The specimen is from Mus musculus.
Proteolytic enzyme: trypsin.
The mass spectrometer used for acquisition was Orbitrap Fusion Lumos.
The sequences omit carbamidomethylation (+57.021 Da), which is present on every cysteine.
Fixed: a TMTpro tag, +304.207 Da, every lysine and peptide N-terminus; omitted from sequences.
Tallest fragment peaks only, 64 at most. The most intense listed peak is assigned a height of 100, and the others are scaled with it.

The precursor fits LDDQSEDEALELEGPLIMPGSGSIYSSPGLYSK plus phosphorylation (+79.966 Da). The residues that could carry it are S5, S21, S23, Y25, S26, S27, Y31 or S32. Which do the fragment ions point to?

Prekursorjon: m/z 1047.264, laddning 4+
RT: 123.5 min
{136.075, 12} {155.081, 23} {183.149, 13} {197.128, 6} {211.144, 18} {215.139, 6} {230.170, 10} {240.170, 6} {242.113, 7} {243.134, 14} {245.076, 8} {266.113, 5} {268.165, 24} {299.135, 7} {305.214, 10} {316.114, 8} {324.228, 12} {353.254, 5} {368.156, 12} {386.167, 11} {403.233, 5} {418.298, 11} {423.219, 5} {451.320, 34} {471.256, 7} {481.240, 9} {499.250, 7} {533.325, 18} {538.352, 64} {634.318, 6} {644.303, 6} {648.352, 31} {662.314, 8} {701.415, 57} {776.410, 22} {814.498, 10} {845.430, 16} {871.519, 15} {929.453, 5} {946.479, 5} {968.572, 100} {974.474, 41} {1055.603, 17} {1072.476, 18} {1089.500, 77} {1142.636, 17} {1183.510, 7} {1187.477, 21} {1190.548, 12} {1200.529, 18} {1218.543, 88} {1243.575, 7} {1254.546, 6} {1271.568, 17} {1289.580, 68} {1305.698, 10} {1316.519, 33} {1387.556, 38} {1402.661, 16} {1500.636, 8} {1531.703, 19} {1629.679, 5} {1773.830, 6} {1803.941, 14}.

What is seen for b7+ at 1187.477, b8+ at 1316.519 and b9+ at 1387.556 fits S5 and does not fit S21. Putting the modification on S5 matches b7+ at 1187.477, b8+ at 1316.519 and b9+ at 1387.556; putting it on S23 does not. The signal assigned to b7+ at 1187.477, b8+ at 1316.519 and b9+ at 1387.556 is compatible with S5 and not with Y25. The modification sits at S5, so the peptide is LDDQS(ph)EDEALELEGPLIMPGSGSIYSSPGLYSK.

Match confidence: firm
Ions assigned: Imm-Y at 136.075, internal GP at 155.081, internal PL-CO at 183.149, internal PL at 211.144, internal LE-CO at 215.139, internal PGS at 242.113, internal LE at 243.134, internal ED at 245.076, internal GPL at 268.165, internal PGSG at 299.135, cleaved tag at 305.214, internal DEA at 316.114, internal PLI at 324.228, internal PGSGS at 386.167, b1+ at 418.298, y1+ at 451.320, internal PGSGSI at 499.250, b2+ at 533.325, y2+ at 538.352, b3+ at 648.352, y3+ at 701.415, b4+ at 776.410, y4+ at 814.498, b5-H3PO4+ at 845.430, y5+ at 871.519, y6+ at 968.572, b6-H3PO4+ at 974.474, y7+ at 1055.603, b7-H3PO4+ at 1089.500, y8+ at 1142.636, b7+ at 1187.477, b8-H3PO4+ at 1218.543, b9-H3PO4+ at 1289.580, y9+ at 1305.698, b8+ at 1316.519, b9+ at 1387.556, b10-H3PO4+ at 1402.661, b10+ at 1500.636, b11-H3PO4+ at 1531.703, b11+ at 1629.679, b13-H3PO4+ at 1773.830, y15+ at 1803.941